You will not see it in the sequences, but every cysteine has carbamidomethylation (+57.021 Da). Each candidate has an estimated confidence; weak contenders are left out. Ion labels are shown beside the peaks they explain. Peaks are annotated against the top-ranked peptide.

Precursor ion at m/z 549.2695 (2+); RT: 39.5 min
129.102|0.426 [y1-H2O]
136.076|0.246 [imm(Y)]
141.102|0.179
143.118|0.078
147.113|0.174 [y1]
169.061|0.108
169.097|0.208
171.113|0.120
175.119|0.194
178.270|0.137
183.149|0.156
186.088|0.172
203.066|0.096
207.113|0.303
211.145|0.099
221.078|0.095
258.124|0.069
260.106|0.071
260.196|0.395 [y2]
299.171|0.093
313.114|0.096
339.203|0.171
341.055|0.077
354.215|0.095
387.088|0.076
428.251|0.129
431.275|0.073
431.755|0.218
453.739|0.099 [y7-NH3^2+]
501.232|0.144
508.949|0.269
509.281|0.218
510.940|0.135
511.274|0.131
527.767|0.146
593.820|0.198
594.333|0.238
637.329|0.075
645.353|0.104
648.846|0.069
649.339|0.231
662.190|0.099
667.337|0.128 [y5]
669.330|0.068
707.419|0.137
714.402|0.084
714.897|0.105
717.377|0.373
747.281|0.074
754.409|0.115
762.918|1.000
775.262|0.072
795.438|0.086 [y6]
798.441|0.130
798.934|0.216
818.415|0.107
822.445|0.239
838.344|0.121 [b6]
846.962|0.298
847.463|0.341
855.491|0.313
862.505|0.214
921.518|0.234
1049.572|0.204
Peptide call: [Carbamyl]-MQKYEDIK
Confidence in the match: doubtful
Neutral mass: 1096.524 Da

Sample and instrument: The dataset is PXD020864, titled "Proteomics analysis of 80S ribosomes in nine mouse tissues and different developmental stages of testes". Taxonomy: Mus musculus. Recorded for this sample: material: brain; time: adult; extract: 80S ribosome (monosome) proteins. Digestion: trypsin. Acquisition: HCD on Orbitrap Fusion Lumos.